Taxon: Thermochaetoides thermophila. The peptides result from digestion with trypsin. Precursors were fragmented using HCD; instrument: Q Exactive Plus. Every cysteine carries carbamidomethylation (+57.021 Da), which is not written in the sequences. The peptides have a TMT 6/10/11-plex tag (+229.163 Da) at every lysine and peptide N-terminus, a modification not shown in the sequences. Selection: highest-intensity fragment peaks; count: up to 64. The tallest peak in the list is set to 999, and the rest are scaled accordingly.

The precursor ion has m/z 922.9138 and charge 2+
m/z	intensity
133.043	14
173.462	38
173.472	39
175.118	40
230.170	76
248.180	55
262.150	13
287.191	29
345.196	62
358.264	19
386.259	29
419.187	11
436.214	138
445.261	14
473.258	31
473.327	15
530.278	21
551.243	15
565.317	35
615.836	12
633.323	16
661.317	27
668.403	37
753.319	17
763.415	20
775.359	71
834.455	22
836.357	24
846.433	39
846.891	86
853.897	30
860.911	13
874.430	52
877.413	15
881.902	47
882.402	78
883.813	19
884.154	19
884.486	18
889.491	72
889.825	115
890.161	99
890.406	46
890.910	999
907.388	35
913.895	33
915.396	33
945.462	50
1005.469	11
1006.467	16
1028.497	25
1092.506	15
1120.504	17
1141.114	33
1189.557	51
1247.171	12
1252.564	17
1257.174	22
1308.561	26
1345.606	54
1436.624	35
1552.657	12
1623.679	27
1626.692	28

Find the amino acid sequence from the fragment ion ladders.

Neutral precursor mass: 1843.813 Da, from m/z 922.9138 at charge 2+.

y ladder (C-terminus first), start = water + proton (19.018):
y1 175.118: +156.100 = R
y2 262.150: +87.032 = S
y4 436.214: +174.064 = tentatively S + S
y5 551.243: +115.029 = D
y7 753.319: +202.076 = a gap consistent with A + M, or D + S, or T + T
Whole peptide (MH+) minus the last y ion: 1091.50 = a gap, left open

Beginning at a proton (1.007), read the b ions from the N-terminus:
b1 345.196: +344.189 = D with the terminal +229.16
b2 473.258: +128.062 = Q
b3 530.278: +57.020 = G
b4 661.317: +131.039 = M
b5 775.359: +114.042 = N
b6 874.430: +99.071 = V
b7 945.462: +71.032 = A
b8 1092.506: +147.044 = M(+15.99)

These steps get as far as DQGMNVAM(ox){202.076}D{174.064}SR, leaving the gaps open.

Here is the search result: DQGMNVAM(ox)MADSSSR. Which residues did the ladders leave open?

The gap of 202.076 is MA, calculated 202.078.
The gap of 174.064 is SS, calculated 174.064.
Peptide mass: 1843.807 Da (calculated).

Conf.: 90%
Ion assignments:
175.118	y1
230.170	intact tag
262.150	y2
345.196	b1
419.187	y4-NH3
436.214	y4
445.261	a2
473.258	b2
530.278	b3
551.243	y5
633.323	a4
661.317	b4
753.319	y7
775.359	b5
836.357	y8-CH4SO
846.433	a6
874.430	b6
890.910	prec-CH4SO^2+
907.388	y9-CH4SO
913.895	prec-H2O^2+
945.462	b7
1006.467	y10-CH4SO
1028.497	b8-CH4SO
1092.506	b8
1120.504	y11-CH4SO
1308.561	y13-CH4SO
1345.606	b11-CH4SO
1436.624	y14-CH4SO